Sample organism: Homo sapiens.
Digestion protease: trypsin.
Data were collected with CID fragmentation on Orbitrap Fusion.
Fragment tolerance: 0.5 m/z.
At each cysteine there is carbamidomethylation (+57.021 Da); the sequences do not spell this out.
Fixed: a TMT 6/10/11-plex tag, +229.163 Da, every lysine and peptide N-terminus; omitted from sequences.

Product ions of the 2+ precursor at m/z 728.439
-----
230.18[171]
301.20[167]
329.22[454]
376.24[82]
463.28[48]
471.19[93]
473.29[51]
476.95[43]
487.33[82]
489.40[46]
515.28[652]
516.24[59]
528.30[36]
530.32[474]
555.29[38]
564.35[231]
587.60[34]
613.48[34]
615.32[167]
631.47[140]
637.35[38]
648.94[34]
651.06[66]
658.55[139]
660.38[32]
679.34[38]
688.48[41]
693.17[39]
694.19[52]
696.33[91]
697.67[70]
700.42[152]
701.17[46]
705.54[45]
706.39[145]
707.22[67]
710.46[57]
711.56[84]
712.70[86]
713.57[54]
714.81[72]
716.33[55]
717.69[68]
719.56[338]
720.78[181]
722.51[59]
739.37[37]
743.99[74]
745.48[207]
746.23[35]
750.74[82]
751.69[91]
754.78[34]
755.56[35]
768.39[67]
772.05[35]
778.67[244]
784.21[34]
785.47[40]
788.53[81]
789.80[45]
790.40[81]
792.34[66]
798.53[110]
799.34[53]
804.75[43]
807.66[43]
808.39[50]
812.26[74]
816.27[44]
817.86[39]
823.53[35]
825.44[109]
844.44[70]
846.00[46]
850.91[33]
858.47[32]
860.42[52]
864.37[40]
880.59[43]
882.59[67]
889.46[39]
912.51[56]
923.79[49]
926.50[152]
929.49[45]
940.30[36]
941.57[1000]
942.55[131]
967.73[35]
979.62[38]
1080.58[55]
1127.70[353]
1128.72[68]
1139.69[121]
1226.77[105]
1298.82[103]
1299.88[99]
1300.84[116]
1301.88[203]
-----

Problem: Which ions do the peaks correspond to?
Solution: 376.24 y1 +K, 530.32 y3 +PG, 631.47 y4 +T, 745.48 y5 +N, 844.44 y6 +V, 941.57 y7 +P, 471.19 y7++, 1127.70 y8 +W, 564.35 y8++, 329.22 b1 +V, 515.28 b2 +W, 711.56 b4 +PV, 825.44 b5 +N, 926.50 b6 +T, 1080.58 b8 +PG, 808.39 b5-NH3, 301.20 a1, 487.33 a2, 719.56 p-H2O++, 516.24 b2 M+1, 942.55 y7 M+1, 1128.72 y8 M+1

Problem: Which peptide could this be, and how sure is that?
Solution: VWPVNTPGK
Conf.: high

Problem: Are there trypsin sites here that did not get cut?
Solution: Missed cleavages: none.

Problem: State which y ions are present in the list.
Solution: y1, y3, y4, y5, y6, y7 and y8.